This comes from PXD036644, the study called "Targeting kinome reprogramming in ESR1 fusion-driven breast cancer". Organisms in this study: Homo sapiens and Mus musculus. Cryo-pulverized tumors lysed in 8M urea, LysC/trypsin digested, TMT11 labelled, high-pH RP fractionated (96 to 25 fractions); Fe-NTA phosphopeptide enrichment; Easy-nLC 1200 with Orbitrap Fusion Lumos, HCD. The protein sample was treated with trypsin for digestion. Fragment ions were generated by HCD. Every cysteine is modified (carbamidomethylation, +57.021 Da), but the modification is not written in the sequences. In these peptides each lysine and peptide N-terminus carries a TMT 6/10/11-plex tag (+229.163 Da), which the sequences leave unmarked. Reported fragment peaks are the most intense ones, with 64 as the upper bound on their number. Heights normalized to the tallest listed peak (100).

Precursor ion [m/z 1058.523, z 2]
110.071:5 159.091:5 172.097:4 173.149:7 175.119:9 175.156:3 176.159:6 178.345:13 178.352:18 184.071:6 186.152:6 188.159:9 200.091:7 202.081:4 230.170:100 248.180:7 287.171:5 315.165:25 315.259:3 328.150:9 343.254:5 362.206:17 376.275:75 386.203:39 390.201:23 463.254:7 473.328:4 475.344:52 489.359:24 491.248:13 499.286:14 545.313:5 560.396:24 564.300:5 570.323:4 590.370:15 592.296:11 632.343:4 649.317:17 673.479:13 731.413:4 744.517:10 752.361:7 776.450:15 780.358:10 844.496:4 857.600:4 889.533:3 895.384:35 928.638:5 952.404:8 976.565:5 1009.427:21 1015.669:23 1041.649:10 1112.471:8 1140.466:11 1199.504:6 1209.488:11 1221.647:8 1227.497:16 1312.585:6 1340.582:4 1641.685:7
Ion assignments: 376.28 y1+ +K, 475.34 y2+ +V, 590.37 y3+ +D, 776.45 y4+ +W, 889.53 y5+ +I, 976.57 y6+ +S, 1221.65 y9+ +GGM, 390.20 b1+ +C, 491.25 b2+ +T, 592.30 b3+ +T, 649.32 b4+ +G, 780.36 b5+ +M, 895.38 b6+ +D, 952.40 b7+ +G, 1009.43 b8+ +G, 1140.47 b9+ +M, 1227.50 b10+ +S, 1340.58 b11+ +I, 1641.69 b13+ +WD, 1209.49 b10-H2O+, 362.21 a1+, 463.25 a2+, 564.30 a3+, 752.36 a5+, 1112.47 a9+, 1199.50 a10+, 1312.59 a11+, 159.09 immonium W, 230.17 cleaved tag
Ranking:
  CTTGMDGGMSIWDVK (prob. 0.90)
Calculated mass: 2115.0205 Da; Order not shown by the fragments: none